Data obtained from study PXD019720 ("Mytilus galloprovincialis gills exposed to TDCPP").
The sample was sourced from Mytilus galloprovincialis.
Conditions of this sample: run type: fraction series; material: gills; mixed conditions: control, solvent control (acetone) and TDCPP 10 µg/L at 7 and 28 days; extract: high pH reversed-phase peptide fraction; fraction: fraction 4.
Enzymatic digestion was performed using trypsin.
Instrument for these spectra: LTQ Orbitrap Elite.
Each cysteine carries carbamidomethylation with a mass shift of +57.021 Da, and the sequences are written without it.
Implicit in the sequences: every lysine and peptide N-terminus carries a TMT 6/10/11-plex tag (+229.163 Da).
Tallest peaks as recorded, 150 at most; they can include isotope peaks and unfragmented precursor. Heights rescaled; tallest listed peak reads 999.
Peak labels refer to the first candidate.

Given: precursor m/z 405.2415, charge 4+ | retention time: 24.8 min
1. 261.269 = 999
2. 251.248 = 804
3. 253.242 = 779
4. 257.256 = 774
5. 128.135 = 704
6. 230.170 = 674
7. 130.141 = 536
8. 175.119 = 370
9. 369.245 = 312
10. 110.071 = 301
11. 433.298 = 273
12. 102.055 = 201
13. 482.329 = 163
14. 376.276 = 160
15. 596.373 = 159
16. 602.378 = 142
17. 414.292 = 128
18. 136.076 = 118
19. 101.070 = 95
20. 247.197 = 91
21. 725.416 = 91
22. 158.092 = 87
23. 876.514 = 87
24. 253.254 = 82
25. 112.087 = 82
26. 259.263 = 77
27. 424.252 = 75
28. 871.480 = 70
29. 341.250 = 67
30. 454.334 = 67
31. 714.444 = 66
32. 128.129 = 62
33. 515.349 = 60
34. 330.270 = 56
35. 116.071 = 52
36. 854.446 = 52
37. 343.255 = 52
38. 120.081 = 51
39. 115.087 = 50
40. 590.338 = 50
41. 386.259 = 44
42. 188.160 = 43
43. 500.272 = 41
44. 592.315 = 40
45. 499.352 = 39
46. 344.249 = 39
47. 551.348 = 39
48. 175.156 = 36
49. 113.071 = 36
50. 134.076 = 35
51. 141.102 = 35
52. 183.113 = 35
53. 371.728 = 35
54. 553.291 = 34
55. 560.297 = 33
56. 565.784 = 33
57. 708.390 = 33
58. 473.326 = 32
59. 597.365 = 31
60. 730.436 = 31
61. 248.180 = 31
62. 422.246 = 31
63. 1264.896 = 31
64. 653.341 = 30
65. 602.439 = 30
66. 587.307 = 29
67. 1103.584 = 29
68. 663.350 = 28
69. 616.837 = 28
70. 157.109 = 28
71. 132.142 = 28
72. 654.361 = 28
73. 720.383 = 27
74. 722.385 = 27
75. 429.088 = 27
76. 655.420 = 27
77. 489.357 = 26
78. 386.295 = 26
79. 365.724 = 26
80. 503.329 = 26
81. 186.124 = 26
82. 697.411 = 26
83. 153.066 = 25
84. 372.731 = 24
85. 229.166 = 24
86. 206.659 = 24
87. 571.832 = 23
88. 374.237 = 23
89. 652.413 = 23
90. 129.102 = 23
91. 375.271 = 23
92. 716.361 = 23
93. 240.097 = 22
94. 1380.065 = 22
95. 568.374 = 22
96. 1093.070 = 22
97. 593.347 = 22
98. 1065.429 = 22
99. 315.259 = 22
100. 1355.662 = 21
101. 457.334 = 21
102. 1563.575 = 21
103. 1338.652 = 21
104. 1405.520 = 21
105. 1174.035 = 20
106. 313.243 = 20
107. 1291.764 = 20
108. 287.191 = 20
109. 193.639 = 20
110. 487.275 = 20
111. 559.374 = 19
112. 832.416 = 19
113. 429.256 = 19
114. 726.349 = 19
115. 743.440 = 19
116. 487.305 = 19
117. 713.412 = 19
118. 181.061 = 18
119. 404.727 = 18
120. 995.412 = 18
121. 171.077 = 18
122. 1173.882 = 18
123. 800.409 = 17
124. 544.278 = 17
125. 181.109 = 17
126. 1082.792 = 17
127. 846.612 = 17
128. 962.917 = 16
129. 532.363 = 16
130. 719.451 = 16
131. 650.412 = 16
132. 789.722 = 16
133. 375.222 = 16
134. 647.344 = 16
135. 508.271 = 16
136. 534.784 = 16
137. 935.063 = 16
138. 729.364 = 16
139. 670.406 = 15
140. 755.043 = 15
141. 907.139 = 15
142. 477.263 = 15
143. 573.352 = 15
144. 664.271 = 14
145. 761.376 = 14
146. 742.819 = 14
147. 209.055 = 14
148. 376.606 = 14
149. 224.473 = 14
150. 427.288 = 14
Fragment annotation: 175.119 -> y1+ +R; 374.237 -> y4++ +QSK; 876.514 -> y5+ +E; 560.297 -> y7++ +NE; 616.837 -> y8++ +L; 193.639 -> b1++ +R; 499.352 -> b2+ +L; 371.728 -> b4++ +NE; 871.480 -> b5+ +E; 500.272 -> b6++ +Q; 157.109 -> y1-H2O+; 158.092 -> y1-NH3+; 515.349 -> y2-NH3+; 602.378 -> y3-NH3+; 730.436 -> y4-NH3+; 365.724 -> y4-NH3++; 482.329 -> b2-NH3+; 596.373 -> b3-NH3+; 725.416 -> b4-NH3+; 854.446 -> b5-NH3+; 534.784 -> b7-H2O++; 713.412 -> b8-H2O++; 101.070 -> imm Q; 102.055 -> imm E; 112.087 -> imm R-NH3; 230.170 -> tag ion; 128.129 -> reporter; 128.135 -> reporter; 130.141 -> reporter
Best hit: RLNEEQSKR
P(correct): 0.99
Mass error: +0.3 ppm
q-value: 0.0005
Neutral mass: 1616.937 Da